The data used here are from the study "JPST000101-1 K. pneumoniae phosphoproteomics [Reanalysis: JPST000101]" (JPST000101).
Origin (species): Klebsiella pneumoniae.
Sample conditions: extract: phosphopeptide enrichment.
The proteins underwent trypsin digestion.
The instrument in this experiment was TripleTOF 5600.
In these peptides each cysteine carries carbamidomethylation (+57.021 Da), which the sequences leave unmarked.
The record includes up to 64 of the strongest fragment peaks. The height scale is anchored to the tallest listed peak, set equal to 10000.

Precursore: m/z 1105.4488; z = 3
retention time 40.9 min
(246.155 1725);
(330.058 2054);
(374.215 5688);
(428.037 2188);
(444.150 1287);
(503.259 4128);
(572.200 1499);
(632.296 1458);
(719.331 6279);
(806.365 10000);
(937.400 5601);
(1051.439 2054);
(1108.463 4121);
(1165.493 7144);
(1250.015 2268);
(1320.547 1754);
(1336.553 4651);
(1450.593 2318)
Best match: NASNDQSGEGMLGAGTGMDANGNGGNMSSEEQAR
ID confidence: probable, 90%
Modifications: none
Molecular formula: C124H200N44O57S3
Theoretical neutral mass: 3313.3266 Da
Mass error: -0.6 ppm
Bond coverage: 12 of 33
Fragment matches:
246.155,y2
374.215,y3
503.259,y4
632.296,y5
719.331,y6
806.365,y7
937.400,y8
1051.439,y9
1108.463,y10
1165.493,y11
1336.553,y13
1450.593,y14